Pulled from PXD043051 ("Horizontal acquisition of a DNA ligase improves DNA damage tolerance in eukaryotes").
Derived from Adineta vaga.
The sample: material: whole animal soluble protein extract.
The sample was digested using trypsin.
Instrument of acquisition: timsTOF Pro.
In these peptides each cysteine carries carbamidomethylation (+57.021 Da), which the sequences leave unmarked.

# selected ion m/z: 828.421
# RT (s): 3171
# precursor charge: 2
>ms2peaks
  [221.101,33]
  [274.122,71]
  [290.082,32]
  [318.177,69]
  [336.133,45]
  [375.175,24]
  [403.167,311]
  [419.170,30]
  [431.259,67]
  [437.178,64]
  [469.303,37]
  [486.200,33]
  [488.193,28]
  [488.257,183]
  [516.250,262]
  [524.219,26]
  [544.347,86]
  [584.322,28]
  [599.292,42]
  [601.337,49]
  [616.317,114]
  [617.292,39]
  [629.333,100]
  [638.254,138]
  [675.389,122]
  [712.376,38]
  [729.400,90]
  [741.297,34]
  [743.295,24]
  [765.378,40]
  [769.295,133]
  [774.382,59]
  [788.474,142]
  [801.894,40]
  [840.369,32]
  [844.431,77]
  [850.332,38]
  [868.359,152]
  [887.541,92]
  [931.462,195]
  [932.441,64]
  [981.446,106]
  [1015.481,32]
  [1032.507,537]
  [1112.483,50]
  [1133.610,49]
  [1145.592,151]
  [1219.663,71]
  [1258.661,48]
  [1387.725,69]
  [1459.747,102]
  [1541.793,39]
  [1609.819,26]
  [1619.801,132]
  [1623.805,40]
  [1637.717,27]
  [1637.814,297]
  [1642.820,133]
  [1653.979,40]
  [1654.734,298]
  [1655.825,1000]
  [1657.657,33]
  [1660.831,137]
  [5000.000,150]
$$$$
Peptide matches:
  [Gln->pyro-Glu]-QHSTSNMVIMLIGNK (0.99)
Formula: C70H118N20O22S2 | Explained intensity: 37% | Backbone bonds with an ion: 10 of 14 | Precursor neutral mass: 1654.827 Da | Order not shown by the fragments: Q1-S3, G13-K15
Fragment ions:
318.177  y3
431.259  y4
544.347  y5
675.389  y6
788.474  y7
887.541  y8
1219.663  y11
336.133  b3
437.178  b4
524.219  b5
638.254  b6
769.295  b7
868.359  b8
981.446  b9
1112.483  b10
601.337  y11-H2O++
419.170  b4-H2O
221.101  a2
741.297  a7
840.369  a8
1655.825  precursor